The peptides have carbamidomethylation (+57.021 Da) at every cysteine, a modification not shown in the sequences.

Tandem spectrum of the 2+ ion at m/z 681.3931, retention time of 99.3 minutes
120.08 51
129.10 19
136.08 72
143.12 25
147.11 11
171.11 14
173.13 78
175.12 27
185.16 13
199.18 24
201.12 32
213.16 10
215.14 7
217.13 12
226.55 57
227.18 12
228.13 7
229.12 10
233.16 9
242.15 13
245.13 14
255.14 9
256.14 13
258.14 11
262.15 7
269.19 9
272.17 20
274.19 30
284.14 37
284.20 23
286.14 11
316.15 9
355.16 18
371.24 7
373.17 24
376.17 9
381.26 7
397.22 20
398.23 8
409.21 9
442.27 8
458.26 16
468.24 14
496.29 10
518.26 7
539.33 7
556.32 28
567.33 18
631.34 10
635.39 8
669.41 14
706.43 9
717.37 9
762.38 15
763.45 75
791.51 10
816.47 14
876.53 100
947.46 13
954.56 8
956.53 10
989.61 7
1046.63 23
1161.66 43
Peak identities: 175.12: y1 +R | 262.15: y2 +S | 409.21: y3 +F | 635.39: y5 +LI | 706.43: y6 +A | 763.45: y7 +G | 876.53: y8 +I | 989.61: y9 +I | 1046.63: y10 +G | 1161.66: y11 +D | 201.12: b2 +SI | 316.15: b3 +D | 373.17: b4 +G | 355.16: b4-18 | 468.24: b5-18 | 173.13: a2 | 143.12: int GI-28 | 171.11: int GI | 199.18: int II-28 | 227.18: int II | 229.12: int ID | 242.15: int IGA | 284.20: int GII | 286.14: int IDG | 120.08: immonium F
Plausible peptides:
#1 SIDGIIGALIFSR [almost certain, 99%]
Modifications: none; Theoretical neutral mass: 1360.7715 Da; Explained intensity: 52%; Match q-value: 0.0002; Precursor neutral mass: 1360.772 Da; Order not shown by the fragments: S1-I2

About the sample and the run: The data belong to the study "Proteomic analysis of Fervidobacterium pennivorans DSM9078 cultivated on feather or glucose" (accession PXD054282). Sample species: Fervidobacterium pennivorans DSM 9078. Conditions of this sample: strain: DSM 9078; genome: CP003260. Enzymatic digestion was performed using trypsin. Measured on Orbitrap Exploris 480.